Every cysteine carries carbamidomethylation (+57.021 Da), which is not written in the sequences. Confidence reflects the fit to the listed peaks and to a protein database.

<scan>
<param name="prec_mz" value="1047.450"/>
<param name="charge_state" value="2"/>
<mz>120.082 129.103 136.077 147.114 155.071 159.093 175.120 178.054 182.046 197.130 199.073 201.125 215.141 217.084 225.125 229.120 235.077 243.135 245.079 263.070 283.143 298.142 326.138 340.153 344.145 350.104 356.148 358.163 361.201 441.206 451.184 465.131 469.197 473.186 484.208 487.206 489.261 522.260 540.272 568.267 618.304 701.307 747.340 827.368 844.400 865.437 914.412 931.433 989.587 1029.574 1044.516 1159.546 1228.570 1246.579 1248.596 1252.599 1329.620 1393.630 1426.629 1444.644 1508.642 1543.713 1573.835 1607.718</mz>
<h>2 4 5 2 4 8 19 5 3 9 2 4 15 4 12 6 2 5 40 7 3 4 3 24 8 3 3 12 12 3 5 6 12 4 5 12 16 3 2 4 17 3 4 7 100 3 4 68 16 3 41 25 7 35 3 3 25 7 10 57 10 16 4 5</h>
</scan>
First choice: ELDEVDM[+15.9949]SDLSPEEQWR
Reliability: very high
Next best: n/a
Formula: C87H132N22O36S; Matched intensity: 86%; Cleavages seen: 15 of 16; Source protein: E3 ubiquitin ligase RNF121 (RNF121, Q9H920); Location: 18-34
Ions assigned:
159.093: W immonium
175.120: y1
201.125: int LS
215.141: a2
217.084: int DE-CO
225.125: b2-H2O
229.120: int LD
235.077: int M[+15.9949]S
243.135: b2
245.079: int DE
263.070: int DM[+15.9949]
326.138: int DEV-H2O
340.153: b3-H2O
344.145: int DEV
350.104: int DM[+15.9949]S
356.148: int PEE
358.163: b3
361.201: y2
465.131: int DM[+15.9949]SD
469.197: b4-H2O
484.208: int PEEQ
487.206: b4
489.261: y3
568.267: b5-H2O
618.304: y4
701.307: b6
747.340: y5
827.368: y6-NH3
844.400: y6
914.412: y7-NH3
931.433: y7
1044.516: y8
1159.546: y9
1228.570: y10-H2O
1246.579: y10
1329.620: y11-CH4SO
1444.644: y12-CH4SO
1508.642: y12
1543.713: y13-CH4SO
1607.718: y13

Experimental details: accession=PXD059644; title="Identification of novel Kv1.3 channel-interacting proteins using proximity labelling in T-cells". Source organism: Homo sapiens. Proximity-labelling proteomics to find proteins interacting with the Kv1.3 potassium channel in Jurkat T cells. TurboID was fused to the N or C terminus of Kv1.3, or to a C-terminal fusion lacking the PDZ-binding motif, and stably expressed. Biotinylated proteins (streptavidin pull-down) and whole-cell proteomes were compared with untransduced control cells (n=3 per group). Recorded for this sample: strain: Jurkat clone E6-1; material: cells; medium: RPMI-1640 with 10% FBS. enzyme=trypsin. Instrument | Q Exactive. Fragments with a clear isotope pattern were recalculated as singly charged ions.